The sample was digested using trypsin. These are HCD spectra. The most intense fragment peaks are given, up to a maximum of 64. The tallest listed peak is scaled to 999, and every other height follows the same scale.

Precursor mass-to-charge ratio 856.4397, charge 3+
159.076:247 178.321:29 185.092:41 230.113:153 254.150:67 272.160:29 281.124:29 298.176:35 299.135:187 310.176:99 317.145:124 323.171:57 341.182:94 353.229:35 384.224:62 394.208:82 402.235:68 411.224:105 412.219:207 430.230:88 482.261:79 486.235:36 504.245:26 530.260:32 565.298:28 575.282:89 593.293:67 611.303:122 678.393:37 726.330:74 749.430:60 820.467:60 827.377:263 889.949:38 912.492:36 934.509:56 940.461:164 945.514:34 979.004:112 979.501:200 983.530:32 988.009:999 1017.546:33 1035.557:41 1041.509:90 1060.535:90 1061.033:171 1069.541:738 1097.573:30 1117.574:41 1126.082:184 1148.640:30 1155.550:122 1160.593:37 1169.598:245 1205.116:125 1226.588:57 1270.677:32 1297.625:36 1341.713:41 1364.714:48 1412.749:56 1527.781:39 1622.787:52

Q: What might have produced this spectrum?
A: {"SAASLYPVRPEVAANTLTDEATYK": "99%"}

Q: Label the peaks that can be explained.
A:
mz,ion
310.176,y2
411.224,y3
482.261,y4
611.303,y5
726.330,y6
827.377,y7
940.461,y8
1041.509,y9
1155.550,y10
1226.588,y11
1297.625,y12
1622.787,y15
889.949,y16 2+
988.009,y18 2+
1069.541,y19 2+
1126.082,y20 2+
1169.598,y21 2+
1205.116,y22 2+
159.076,b2
230.113,b3
317.145,b4
430.230,b5
593.293,b6
945.514,b9
1270.677,b12
1341.713,b13
1412.749,b14
979.004,b19 2+
979.501,y18-NH3 2+
1060.535,y19-H2O 2+
1061.033,y19-NH3 2+
1117.574,y20-NH3 2+
1160.593,y21-H2O 2+
299.135,b4-H2O
412.219,b5-H2O
575.282,b6-H2O
912.492,b18-H2O 2+
402.235,a5
565.298,a6
254.150,internal ASL-H2O
272.160,internal ASL
353.229,internal PVR
678.393,internal PVRPEV